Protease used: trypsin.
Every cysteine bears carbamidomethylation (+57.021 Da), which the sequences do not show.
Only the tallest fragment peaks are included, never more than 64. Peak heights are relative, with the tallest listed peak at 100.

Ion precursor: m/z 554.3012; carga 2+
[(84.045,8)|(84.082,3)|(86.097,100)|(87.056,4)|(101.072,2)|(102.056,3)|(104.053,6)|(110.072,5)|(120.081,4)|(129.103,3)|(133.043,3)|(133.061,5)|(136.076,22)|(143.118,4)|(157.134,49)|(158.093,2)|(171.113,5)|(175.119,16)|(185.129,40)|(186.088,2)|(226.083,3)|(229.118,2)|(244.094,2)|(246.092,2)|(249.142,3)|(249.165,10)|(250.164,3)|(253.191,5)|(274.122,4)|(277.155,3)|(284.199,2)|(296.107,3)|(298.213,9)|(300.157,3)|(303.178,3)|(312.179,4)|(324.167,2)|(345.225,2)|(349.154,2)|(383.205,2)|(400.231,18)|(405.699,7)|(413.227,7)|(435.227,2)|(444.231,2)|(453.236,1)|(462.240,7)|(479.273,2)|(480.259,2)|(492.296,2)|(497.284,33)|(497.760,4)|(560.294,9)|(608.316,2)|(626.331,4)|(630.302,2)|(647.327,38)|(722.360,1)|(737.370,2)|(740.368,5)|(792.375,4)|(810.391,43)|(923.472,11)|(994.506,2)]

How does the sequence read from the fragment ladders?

The uncharged mass of the precursor at m/z 554.3012 (2+) is 1106.588 Da.

The y ions, taken from the C-terminus, build up from water plus a proton (19.018):
y1 175.119: +156.101 = R
y2 312.179: +137.060 = H
y3 413.227: +101.048 = T
y4 560.294: +147.067 = F
y5 647.327: +87.033 = S
y6 810.391: +163.064 = Y
y7 923.472: +113.081 = L/I
y8 994.506: +71.034 = A
Last y -> MH+ (whole peptide): 113.09 = L/I

With a proton (1.007) as the starting point, the b ladder from the N-terminus reads:
b2 185.129: +184.122 = possibly A + L/I (order not shown)
b3 298.213: +113.084 = L/I

The spectrum is assigned to IAIYSFTHR, calculated mass 1106.587 Da. The mass differences alone cannot distinguish L from I.

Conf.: 0.99
Explained peaks: imm L/I (86.097), imm H (110.072), imm F (120.081), imm Y (136.076), a2 (157.134), y1-NH3 (158.093), y1 (175.119), b2 (185.129), int(IY) (277.155), b3 (298.213), y2 (312.179), y5(2+) (324.167), y6(2+) (405.699), y3 (413.227), int(AIYS) (435.227), y7-H2O(2+) (453.236), y7(2+) (462.240), y8(2+) (497.760), y4 (560.294), y5-NH3 (630.302), y5 (647.327), y6-H2O (792.375), y6 (810.391), y7 (923.472), y8 (994.506)
Looks chimeric with: VALCYGQMNEPPGAR [z=3] - b2 (171.113), b3 (284.199), y3 (303.178), y4 (400.231), b4 (444.231), y5 (497.284), y6 (626.331), y7 (740.368)